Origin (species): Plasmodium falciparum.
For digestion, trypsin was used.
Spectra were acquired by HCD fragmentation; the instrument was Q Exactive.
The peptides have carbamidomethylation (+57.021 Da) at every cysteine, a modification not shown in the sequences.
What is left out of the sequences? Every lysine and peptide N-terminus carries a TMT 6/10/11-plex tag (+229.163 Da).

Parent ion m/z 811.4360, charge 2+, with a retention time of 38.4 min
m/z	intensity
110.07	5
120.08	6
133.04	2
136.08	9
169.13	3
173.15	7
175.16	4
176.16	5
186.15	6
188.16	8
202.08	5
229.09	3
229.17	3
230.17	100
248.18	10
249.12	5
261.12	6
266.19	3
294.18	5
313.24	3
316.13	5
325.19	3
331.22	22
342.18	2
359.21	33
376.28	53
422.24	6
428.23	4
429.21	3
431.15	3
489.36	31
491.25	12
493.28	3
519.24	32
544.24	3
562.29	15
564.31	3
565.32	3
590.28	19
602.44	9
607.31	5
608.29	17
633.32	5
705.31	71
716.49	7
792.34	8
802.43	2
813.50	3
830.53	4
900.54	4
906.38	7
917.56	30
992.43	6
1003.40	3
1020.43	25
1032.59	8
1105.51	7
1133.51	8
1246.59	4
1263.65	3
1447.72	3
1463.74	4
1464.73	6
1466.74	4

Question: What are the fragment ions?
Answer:
133.04 C(cam) immonium
202.08 internal SN
229.09 internal NN
230.17 cleaved tag
316.13 internal SNN
331.22 a1
342.18 internal NNI
359.21 b1
376.28 y1
429.21 internal SNNI
431.15 internal N[Deamidated]SNN
489.36 y2
491.25 a2
519.24 b2
562.29 a3
590.28 b3
602.44 y3
705.31 b4
716.49 y4
792.34 b5
802.43 precursor-H2O^2
813.50 y5-NH3
830.53 y5
900.54 y6-NH3
906.38 b6
917.56 y6
992.43 a7
1003.40 b7-NH3
1020.43 b7
1032.59 y7
1105.51 a8
1133.51 b8
1246.59 b9
1263.65 y9

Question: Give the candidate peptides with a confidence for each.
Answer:
1) ECAN[Deamidated]SNNILK (confidence 99%)